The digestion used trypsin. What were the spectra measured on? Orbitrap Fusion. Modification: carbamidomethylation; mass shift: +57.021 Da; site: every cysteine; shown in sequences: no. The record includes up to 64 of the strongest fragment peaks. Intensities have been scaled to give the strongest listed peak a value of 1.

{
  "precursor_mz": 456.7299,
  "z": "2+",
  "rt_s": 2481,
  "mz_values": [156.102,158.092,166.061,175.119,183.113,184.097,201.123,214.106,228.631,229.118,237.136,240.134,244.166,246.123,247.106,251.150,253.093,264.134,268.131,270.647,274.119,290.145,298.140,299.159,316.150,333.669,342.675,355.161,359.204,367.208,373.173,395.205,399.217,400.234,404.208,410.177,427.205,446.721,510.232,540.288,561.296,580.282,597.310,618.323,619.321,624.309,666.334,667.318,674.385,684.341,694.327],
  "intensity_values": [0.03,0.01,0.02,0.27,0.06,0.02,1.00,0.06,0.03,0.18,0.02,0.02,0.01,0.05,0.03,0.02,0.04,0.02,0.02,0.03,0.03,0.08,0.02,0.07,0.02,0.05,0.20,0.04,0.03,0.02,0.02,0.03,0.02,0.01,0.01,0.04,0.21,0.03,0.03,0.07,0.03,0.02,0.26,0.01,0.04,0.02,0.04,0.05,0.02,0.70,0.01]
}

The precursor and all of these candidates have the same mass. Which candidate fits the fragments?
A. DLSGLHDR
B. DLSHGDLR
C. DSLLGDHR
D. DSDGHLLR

Option A: DLSGLHDR.

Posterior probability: 0.99
Assigned peaks: 158.092 (y1-17); 175.119 (y1); 201.123 (a2); 229.118 (b2); 251.150 (int. LH); 253.093 (int. HD); 270.647 (y4^2); 290.145 (y2); 298.140 (b3-18); 299.159 (y5^2); 316.150 (b3); 333.669 (y6-18^2); 342.675 (y6^2); 355.161 (b4-18); 373.173 (b4); 395.205 (int. SGLH); 399.217 (y7^2); 410.177 (y3-17); 427.205 (y3); 540.288 (y4); 580.282 (y5-17); 597.310 (y5); 666.334 (y6-18); 667.318 (y6-17); 684.341 (y6)